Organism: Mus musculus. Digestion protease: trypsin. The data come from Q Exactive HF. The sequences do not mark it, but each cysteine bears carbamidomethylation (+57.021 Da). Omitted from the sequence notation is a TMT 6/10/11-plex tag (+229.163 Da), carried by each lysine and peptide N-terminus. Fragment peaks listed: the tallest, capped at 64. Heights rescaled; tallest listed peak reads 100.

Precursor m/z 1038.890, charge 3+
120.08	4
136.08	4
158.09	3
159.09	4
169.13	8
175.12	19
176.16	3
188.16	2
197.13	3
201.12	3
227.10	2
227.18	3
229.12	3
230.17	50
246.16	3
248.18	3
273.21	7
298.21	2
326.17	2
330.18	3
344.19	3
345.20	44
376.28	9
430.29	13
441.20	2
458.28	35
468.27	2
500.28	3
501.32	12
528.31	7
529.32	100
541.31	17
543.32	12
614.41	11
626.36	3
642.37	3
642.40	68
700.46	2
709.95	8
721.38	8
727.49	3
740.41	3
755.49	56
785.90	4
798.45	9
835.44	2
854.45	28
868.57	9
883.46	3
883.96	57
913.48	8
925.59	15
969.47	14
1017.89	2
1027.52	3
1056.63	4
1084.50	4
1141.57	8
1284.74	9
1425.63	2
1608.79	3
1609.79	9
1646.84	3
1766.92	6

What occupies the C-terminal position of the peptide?
R, arginine.

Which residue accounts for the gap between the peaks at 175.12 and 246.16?
gap=71.04; residue=alanine (A); residue mass=71.04

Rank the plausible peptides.
DLAILLGMLDPVEKDDNNM[Oxidation]PVTAR (very strong)

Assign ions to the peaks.
y_1-NH3 158.09, internal PV-CO 169.13, y_1 175.12, internal PV 197.13, internal VT 201.12, internal IL 227.18, internal LD 229.12, cleaved tag 230.17, y_2 246.16, internal LAI 298.21, internal LDP 326.17, y_3-NH3 330.18, b_1 345.20, a_2 430.29, internal DPVE 441.20, b_2 458.28, a_3 501.32, b_3 529.32, y_5 543.32, a_4 614.41, y_6-CH4SO 626.36, b_4 642.40, a_5 727.49, y_7-CH4SO 740.41, b_5 755.49, internal PVEKD 798.45, y_8-CH4SO 854.45, b_6 868.57, internal PVEKDD 913.48, b_7 925.59, y_9-CH4SO 969.47, b_8 1056.63, y_10-CH4SO 1084.50, b_10 1284.74, y_14-CH4SO 1766.92

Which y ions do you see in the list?
y1, y2 and y5.

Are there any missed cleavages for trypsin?
Cleavage did not occur after K14; the total is 1.

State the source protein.
Peroxiredoxin-6 (Prdx6, O08709), residues 109 to 132.

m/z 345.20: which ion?
The peak at m/z 345.20 is b_1: the first residue (D), charge 1+.